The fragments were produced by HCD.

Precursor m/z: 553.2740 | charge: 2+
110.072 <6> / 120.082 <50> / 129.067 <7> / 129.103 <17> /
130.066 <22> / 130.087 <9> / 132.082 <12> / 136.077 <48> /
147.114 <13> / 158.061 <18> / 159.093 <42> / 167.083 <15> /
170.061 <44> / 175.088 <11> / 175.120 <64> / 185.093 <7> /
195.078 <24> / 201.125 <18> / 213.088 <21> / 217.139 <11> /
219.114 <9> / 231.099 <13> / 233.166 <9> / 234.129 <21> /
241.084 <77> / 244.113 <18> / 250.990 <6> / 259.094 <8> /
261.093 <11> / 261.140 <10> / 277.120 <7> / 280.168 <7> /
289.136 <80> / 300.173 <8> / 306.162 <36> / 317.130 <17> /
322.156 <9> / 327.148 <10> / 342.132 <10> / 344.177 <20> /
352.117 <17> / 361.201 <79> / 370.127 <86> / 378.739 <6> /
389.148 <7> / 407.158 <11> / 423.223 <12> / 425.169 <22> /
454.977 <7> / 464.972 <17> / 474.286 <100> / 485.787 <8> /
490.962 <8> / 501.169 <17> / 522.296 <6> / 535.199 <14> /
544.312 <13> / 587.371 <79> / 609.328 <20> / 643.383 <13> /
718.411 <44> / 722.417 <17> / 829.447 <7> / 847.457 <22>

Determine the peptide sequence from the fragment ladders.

Taking the precursor at m/z 553.2740 with its charge of 2+, we get a neutral mass of 1104.533 Da.

Stepping through the y ions from the C-terminus, beginning from water plus a proton (19.018):
y1 175.120: +156.102 = R
y2 361.201: +186.081 = W
y3 474.286: +113.085 = L/I
y4 587.371: +113.085 = L/I
y5 718.411: +131.040 = M
y6 847.457: +129.046 = E
From: last y ion; to: whole peptide (MH+); difference: 258.08 = a gap consistent with E + E

So far the sequence reads [258.08]EMLLWR, with masses in place of the unread parts. Any L could be I.

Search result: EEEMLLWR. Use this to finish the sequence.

258.08 Da is EE, whose residues add up to 258.085.
Total: 1104.527 Da calculated, 1104.533 Da from the precursor.

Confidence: 0.99
Fragment matches:
159.09,imm. W
175.12,y1
231.10,a2
241.08,b2-H2O
259.09,b2
261.09,int EM
300.17,int LW
344.18,y2-NH3
361.20,y2
370.13,b3-H2O
474.29,y3
501.17,b4-H2O
587.37,y4
718.41,y5
829.45,y6-H2O
847.46,y6